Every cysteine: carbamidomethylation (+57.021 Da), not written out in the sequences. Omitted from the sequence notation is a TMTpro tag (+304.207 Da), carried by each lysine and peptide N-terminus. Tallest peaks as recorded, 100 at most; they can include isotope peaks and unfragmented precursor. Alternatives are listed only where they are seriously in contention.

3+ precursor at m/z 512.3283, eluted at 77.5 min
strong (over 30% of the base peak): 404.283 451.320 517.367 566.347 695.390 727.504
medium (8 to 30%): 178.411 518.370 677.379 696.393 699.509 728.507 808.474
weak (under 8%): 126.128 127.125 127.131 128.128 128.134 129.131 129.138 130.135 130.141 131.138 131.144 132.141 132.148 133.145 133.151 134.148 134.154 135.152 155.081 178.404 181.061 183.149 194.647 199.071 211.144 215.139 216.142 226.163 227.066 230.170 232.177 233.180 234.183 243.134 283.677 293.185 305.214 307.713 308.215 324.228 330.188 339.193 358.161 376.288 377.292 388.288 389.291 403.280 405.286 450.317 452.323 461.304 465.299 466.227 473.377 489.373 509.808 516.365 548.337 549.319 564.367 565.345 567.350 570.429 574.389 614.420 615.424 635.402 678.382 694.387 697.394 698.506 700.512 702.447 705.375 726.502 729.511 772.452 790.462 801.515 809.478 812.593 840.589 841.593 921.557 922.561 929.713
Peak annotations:
- y_1 +K, 451.320
- y_1++, 226.163
- y_2 +D, 566.347
- y_2++, 283.677
- y_3 +E, 695.390
- y_4 +L, 808.474
- y_5 +L, 921.557
- y_6++ +P, 509.808
- b_1 +V, 404.283
- b_2 +L, 517.367
- b_3 +P, 614.420
- b_4 +L, 727.504
- b_5 +L, 840.589
- y_2-H2O, 548.337
- y_2-NH3, 549.319
- y_3-H2O, 677.379
- y_3-H2O++, 339.193
- y_4-H2O, 790.462
- a_1, 376.288
- a_2, 489.373
- a_4, 699.509
- a_5, 812.593
- LP-CO internal, 183.149
- LP internal, 211.144
- LE-CO internal, 215.139
- LE internal, 243.134
- LPL internal, 324.228
- LED internal, 358.161
- cleaved tag, 305.214
- tag reporter, 126.128
- tag reporter, 127.125
- tag reporter, 127.131
- tag reporter, 128.128
- tag reporter, 128.134
- tag reporter, 129.131
- tag reporter, 129.138
- tag reporter, 130.135
- tag reporter, 130.141
- tag reporter, 131.138
- tag reporter, 131.144
- tag reporter, 132.141
- tag reporter, 132.148
- tag reporter, 133.145
- tag reporter, 133.151
- tag reporter, 134.148
- tag reporter, 134.154
- tag reporter, 135.152
- LE-CO internal isotope, 216.142
- a_1 isotope, 377.292
- b_1 isotope, 405.286
- y_1 isotope, 452.323
- b_2 isotope, 518.370
- y_2 isotope, 567.350
- b_3 isotope, 615.424
- y_3-H2O isotope, 678.382
- y_3 isotope, 696.393
- y_3 2nd isotope, 697.394
- a_4 isotope, 700.512
- b_4 isotope, 728.507
- b_4 2nd isotope, 729.511
- y_4 isotope, 809.478
- b_5 isotope, 841.593
- y_5 isotope, 922.561
Assignment: VLPLLEDK (95%)
Modified residues: only the fixed ones
Chemical formula: C59[13C]14H125N11[15N]4O19
Calculated mass: 1533.9627 Da
Precursor mass error: +0.2 ppm
Share of listed intensity explained: 89%
Cleavage: one end was not made by the enzyme

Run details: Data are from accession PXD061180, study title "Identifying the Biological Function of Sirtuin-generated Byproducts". The origin of the sample is Homo sapiens. Enzyme used for proteolysis: trypsin. For these measurements the instrument was Orbitrap Fusion Lumos and fragmentation was done by HCD.